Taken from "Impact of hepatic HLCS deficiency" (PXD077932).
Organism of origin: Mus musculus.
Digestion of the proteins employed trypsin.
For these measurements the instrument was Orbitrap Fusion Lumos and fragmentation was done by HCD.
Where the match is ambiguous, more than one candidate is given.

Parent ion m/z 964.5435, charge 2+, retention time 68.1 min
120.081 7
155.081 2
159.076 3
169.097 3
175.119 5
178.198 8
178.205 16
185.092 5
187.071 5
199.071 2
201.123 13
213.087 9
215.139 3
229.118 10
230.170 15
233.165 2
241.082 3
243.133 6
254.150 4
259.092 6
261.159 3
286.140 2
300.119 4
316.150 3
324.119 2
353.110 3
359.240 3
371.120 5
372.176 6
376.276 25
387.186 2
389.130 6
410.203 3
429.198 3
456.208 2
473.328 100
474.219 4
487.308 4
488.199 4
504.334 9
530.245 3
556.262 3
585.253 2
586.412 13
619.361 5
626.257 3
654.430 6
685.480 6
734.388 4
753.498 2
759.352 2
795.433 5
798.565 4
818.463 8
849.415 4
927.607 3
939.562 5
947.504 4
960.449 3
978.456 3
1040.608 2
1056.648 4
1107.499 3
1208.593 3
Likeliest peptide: VEGSDITGIEEIVIPK[+229.1629] (99%)
PTMs: a TMT 6/10/11-plex tag on K16
Chemical formula: C83[13C]4H147N18[15N]O29
Theoretical neutral mass: 1927.0717 Da
Error: +0.4 ppm
Explained intensity: 59%
Cleavages seen: 11 of 15
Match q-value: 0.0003
From protein: Small ribosomal subunit protein mS39 (Ptcd3, Q14C51)
Precursor neutral mass: 1927.072 Da
Fragment annotation: [(159.076, "int. TG"), (187.071, "int. EG"), (201.123, "a2"), (215.139, "int. IT"), (229.118, "b2"), (230.170, "whole tag"), (241.082, "int. EE-H2O"), (243.133, "int. IE"), (259.092, "int. EE"), (286.140, "b3"), (316.150, "int. SDI"), (372.176, "int. IEE"), (376.276, "y1"), (387.186, "int. DITG"), (389.130, "int. EGSD"), (429.198, "int. GIEE"), (473.328, "y2"), (488.199, "b5"), (586.412, "y3"), (685.480, "y4"), (759.352, "b8"), (798.565, "y5"), (927.607, "y6"), (1056.648, "y7")]